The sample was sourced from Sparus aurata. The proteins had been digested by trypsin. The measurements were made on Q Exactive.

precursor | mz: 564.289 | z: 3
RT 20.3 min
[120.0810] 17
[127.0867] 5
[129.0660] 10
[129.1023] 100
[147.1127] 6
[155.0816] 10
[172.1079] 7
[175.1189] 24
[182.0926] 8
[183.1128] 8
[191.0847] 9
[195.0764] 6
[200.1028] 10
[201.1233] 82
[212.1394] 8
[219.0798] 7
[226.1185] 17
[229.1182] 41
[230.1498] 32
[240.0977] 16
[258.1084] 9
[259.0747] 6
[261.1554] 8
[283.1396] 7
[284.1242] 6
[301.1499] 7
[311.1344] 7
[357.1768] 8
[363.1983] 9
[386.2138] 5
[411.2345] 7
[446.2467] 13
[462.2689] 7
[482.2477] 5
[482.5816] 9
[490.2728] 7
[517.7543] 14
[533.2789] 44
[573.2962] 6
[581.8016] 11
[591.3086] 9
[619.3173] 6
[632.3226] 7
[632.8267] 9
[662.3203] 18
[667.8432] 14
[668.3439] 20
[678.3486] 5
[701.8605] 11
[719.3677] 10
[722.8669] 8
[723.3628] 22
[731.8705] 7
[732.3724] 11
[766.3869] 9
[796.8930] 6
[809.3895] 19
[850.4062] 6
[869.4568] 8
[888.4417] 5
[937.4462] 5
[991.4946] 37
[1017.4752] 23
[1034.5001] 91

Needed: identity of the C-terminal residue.
Arginine (R)

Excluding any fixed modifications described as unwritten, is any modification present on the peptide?
Yes, report citrullination on R14.

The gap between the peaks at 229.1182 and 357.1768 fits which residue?
gap=128.0586; residue=glutamine (Q); residue mass=128.0586

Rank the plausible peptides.
VEQATKPQFESGGR(+0.98)R - high

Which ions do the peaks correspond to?
175.1189 (y1 +R); 446.2467 (y4 +GGR(+0.98)); 533.2789 (y5 +S); 662.3203 (y6 +E); 809.3895 (y7 +F); 937.4462 (y8 +Q); 1034.5001 (y9 +P); 517.7543 (y9++); 581.8016 (y10++ +K); 632.3226 (y11++ +T); 667.8432 (y12++ +A); 731.8705 (y13++ +Q); 229.1182 (b2 +VE); 357.1768 (b3 +Q); 1017.4752 (y9-NH3); 722.8669 (y13-H2O++); 723.3628 (y13-NH3++); 201.1233 (a2); 172.1079 (int(QA-CO)); 200.1028 (int(QA)); 212.1394 (int(TK-H2O)); 226.1185 (int(PQ)); 230.1498 (int(TK)); 240.0977 (int(EQ-H2O)); 258.1084 (int(EQ)); 283.1396 (int(QAT-H2O)); 301.1499 (int(QAT)); 120.0810 (Imm-F); 632.8267 (y11++ isotope); 668.3439 (y12++ isotope); 732.3724 (y13++ isotope)